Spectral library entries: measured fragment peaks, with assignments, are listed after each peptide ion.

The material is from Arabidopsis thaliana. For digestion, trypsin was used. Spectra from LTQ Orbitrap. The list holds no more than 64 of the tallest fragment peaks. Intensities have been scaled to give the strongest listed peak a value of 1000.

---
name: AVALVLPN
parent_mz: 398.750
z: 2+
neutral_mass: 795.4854
msms:
  - {mz: 113.070, intensity: 31}
  - {mz: 133.061, intensity: 82, assignment: "y_1"}
  - {mz: 133.086, intensity: 75}
  - {mz: 143.106, intensity: 35}
  - {mz: 143.117, intensity: 481, assignment: "a_2"}
  - {mz: 151.248, intensity: 26}
  - {mz: 157.133, intensity: 133}
  - {mz: 159.080, intensity: 40}
  - {mz: 169.132, intensity: 33}
  - {mz: 171.113, intensity: 182, assignment: "b_2"}
  - {mz: 175.119, intensity: 121}
  - {mz: 185.128, intensity: 142}
  - {mz: 185.164, intensity: 50}
  - {mz: 186.124, intensity: 38}
  - {mz: 197.128, intensity: 45}
  - {mz: 213.087, intensity: 188, assignment: "y_2-NH3"}
  - {mz: 213.160, intensity: 36}
  - {mz: 230.113, intensity: 1000, assignment: "y_2"}
  - {mz: 239.176, intensity: 87}
  - {mz: 242.150, intensity: 203, assignment: "b_3"}
  - {mz: 250.191, intensity: 396}
  - {mz: 251.190, intensity: 53}
  - {mz: 253.118, intensity: 250}
  - {mz: 262.143, intensity: 163}
  - {mz: 267.029, intensity: 59}
  - {mz: 278.025, intensity: 42}
  - {mz: 279.027, intensity: 144}
  - {mz: 280.153, intensity: 46}
  - {mz: 282.144, intensity: 35}
  - {mz: 284.198, intensity: 328, assignment: "VAL internal"}
  - {mz: 291.844, intensity: 37}
  - {mz: 310.141, intensity: 211}
  - {mz: 327.239, intensity: 90, assignment: "a_4"}
  - {mz: 335.433, intensity: 32}
  - {mz: 343.199, intensity: 96, assignment: "y_3"}
  - {mz: 354.214, intensity: 86}
  - {mz: 355.235, intensity: 207, assignment: "b_4"}
  - {mz: 371.241, intensity: 613}
  - {mz: 380.790, intensity: 40}
  - {mz: 383.266, intensity: 36, assignment: "VALV internal"}
  - {mz: 470.309, intensity: 42}
  - {mz: 527.331, intensity: 179}
  - {mz: 558.324, intensity: 39}
  - {mz: 614.375, intensity: 45}
  - {mz: 747.140, intensity: 37}
Est. probability: 0.99